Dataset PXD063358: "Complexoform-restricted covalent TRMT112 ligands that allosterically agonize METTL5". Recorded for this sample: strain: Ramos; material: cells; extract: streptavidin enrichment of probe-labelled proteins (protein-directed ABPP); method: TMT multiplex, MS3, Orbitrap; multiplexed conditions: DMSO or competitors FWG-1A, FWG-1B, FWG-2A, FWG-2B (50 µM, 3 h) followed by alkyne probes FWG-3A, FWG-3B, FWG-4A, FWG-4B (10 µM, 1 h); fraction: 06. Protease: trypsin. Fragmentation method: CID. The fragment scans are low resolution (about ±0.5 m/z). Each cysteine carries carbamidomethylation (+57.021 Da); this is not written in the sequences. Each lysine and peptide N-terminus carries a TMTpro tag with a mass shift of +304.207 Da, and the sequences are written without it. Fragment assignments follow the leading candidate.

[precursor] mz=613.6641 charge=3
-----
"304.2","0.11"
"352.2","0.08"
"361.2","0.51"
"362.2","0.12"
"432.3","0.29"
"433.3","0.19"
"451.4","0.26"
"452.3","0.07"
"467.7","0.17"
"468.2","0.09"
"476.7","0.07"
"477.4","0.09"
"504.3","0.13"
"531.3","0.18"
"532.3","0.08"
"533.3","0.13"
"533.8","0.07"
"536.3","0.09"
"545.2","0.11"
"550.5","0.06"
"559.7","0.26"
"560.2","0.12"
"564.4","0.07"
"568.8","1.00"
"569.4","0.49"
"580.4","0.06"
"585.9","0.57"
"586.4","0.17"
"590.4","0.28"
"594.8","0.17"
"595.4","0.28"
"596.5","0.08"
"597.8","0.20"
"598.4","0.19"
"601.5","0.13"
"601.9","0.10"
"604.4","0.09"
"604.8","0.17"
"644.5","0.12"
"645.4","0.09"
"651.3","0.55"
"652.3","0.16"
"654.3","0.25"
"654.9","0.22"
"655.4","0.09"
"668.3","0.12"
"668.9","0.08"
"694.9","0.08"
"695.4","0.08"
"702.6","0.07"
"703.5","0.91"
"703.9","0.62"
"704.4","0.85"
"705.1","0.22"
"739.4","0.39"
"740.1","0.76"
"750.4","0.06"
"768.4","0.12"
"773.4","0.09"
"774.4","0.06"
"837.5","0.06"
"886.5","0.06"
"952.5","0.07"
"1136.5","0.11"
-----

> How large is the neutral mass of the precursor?
The value is 1837.970 Da, the product of (m/z − 1.00728) and 3.

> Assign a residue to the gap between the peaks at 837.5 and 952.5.
Delta = 115.0; match: aspartate (D) (residue mass 115.0).

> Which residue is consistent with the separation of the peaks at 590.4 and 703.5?
The peaks are 113.1 apart, matching leucine or isoleucine (L/I) with residue mass 113.1.

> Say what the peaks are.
{"y2+ +ER": 304.2, "y4+ +AE": 504.3, "y5+ +F": 651.3, "y6+ +V": 750.4, "y7+ +S": 837.5, "y8+ +D": 952.5, "y8++": 476.7, "y10+ +PS": 1136.5, "y10++": 568.8, "b2+ +TA": 477.4, "b3+ +L": 590.4, "b4+ +L": 703.5, "b4++": 352.2, "b8++": 545.2, "b9++ +V": 594.8, "b10++ +F": 668.3, "b11++ +A": 703.9, "b12++ +E": 768.4, "b8-H2O++": 536.3, "b9-H2O++": 585.9, "b11-H2O++": 694.9, "y5+ 13C": 652.3}

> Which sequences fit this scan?
TALLPSDSVFAEER - 0.99

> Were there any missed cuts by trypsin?
No, none.